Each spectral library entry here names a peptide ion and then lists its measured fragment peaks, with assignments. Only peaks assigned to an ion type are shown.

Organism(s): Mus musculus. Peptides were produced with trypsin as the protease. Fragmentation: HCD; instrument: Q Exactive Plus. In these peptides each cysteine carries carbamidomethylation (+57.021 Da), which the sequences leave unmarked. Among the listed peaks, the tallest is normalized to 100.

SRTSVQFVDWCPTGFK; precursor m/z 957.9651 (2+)
147.112 -- 17 [y1]
159.092 -- 11 [imm(W)]
199.108 -- 4 [int PT]
215.104 -- 4 [int VD]
248.139 -- 25 [int QF-CO]
276.134 -- 21 [int QF]
294.181 -- 9 [y2]
302.114 -- 3 [int DW]
351.203 -- 16 [y3]
375.203 -- 16 [int VQF]
403.196 -- 7 [int PTGF]
452.251 -- 4 [y4]
549.303 -- 97 [y5]
683.816 -- 50 [b11²⁺]
691.326 -- 3 [y6-H2O]
692.310 -- 7 [y6-NH3]
709.334 -- 50 [y6]
895.411 -- 51 [y7]
1010.439 -- 100 [y8]
1109.506 -- 75 [y9]
1256.575 -- 82 [y10]
1367.610 -- 26 [y11-NH3]
1384.630 -- 25 [y11]
Certainty: 99%

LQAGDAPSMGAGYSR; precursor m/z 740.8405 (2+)
112.087 -- 11 [imm(R-NH3)]
136.076 -- 23 [imm(Y)]
175.119 -- 76 [y1]
225.122 -- 24 [b2-NH3]
242.149 -- 54 [b2]
313.184 -- 11 [b3]
463.212 -- 12 [y9²⁺]
538.257 -- 16 [b6-H2O]
610.289 -- 21 [y6]
828.365 -- 11 [y8]
925.418 -- 100 [y9]
996.455 -- 51 [y10]
1168.503 -- 31 [y12]
1239.540 -- 71 [y13]
Certainty: 90%

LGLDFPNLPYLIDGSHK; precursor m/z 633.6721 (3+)
136.076 -- 12 [imm(Y)]
143.118 -- 12 [a2]
147.113 -- 5 [y1]
171.113 -- 17 [b2]
184.107 -- 5 [int PN-CO]
199.180 -- 5 [int LI-CO]
201.124 -- 6 [int LD-CO]
212.103 -- 61 [int PN]
225.098 -- 3 [int SH]
227.175 -- 3 [int LI]
229.116 -- 6 [int LD]
233.128 -- 18 [int PY-CO]
235.108 -- 9 [int DF-CO]
245.128 -- 3 [int FP]
261.124 -- 17 [int PY]
263.103 -- 4 [int DF]
266.161 -- 7 [y2-H2O]
282.118 -- 3 [int GSH]
284.171 -- 8 [y2]
286.139 -- 19 [int GLD]
325.187 -- 28 [int PNL]
359.170 -- 6 [int FPN]
371.203 -- 3 [y3]
374.208 -- 9 [int LPY]
376.186 -- 4 [int LDF]
397.145 -- 4 [int DGSH]
399.224 -- 10 [b4]
410.213 -- 6 [y4-H2O]
428.225 -- 32 [y4]
433.210 -- 10 [int GLDF]
472.257 -- 5 [int FPNL]
474.196 -- 3 [int DFPN]
487.291 -- 3 [int LPYL]
515.272 -- 14 [y9²⁺]
518.298 -- 9 [a5]
525.241 -- 5 [y5-H2O]
543.251 -- 30 [y5]
546.294 -- 10 [b5]
571.813 -- 3 [y10²⁺]
585.302 -- 3 [int PNLPY]
602.320 -- 4 [int PYLID]
638.326 -- 6 [y6-H2O]
643.340 -- 3 [b6]
656.334 -- 32 [y6]
677.361 -- 10 [y12²⁺]
729.387 -- 3 [a7]
739.377 -- 3 [b7-H2O]
740.367 -- 6 [b7-NH3]
750.890 -- 2 [y13²⁺]
751.406 -- 7 [y7-H2O]
757.387 -- 16 [b7]
769.420 -- 30 [y7]
853.445 -- 3 [b8-NH3]
870.472 -- 9 [b8]
914.473 -- 3 [y8-H2O]
932.482 -- 22 [y8]
950.497 -- 3 [b9-NH3]
1011.523 -- 11 [y9-H2O]
1029.535 -- 100 [y9]
1130.591 -- 3 [b10]
1142.618 -- 9 [y10]
1353.714 -- 10 [y12]
Certainty: 99%